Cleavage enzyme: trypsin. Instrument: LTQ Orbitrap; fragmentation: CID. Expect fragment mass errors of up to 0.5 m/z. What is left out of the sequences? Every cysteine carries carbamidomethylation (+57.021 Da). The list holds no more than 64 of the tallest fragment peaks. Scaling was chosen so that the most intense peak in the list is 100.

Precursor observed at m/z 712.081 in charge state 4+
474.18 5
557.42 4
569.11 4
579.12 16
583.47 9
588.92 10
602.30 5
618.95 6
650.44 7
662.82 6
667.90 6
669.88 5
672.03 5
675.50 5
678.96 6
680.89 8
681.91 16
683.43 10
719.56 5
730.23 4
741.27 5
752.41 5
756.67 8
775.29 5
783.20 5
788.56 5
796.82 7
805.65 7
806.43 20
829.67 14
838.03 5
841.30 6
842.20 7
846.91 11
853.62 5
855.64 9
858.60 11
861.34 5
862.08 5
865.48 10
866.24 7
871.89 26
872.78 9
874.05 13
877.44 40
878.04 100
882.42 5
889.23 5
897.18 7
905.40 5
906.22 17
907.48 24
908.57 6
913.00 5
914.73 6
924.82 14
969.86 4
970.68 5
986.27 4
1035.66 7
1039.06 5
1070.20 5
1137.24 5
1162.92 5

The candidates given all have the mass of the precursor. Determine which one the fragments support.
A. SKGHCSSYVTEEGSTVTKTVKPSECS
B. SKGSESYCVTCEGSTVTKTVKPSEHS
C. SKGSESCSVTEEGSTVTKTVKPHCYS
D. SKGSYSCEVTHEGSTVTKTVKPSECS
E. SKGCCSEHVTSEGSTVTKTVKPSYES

D, which is SKGSYSCEVTHEGSTVTKTVKPSECS. Ion matches (b and y): 19 for A, 8 for B, 9 for C, 22 for D and 8 for E.

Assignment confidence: 99%
Fragment assignments: 579.12 -> y5; 683.43 -> b12(2+); 756.67 -> b21(3+); 806.43 -> y7; 829.67 -> y22(3+); 855.64 -> b16(2+); 858.60 -> y23(3+); 874.05 -> y16(2+); 877.44 -> y24(3+); 882.42 -> b8-NH3; 906.22 -> b17(2+); 907.48 -> y8; 908.57 -> y8 M+1; 924.82 -> y17(2+); 1035.66 -> y9; 1070.20 -> b20(2+)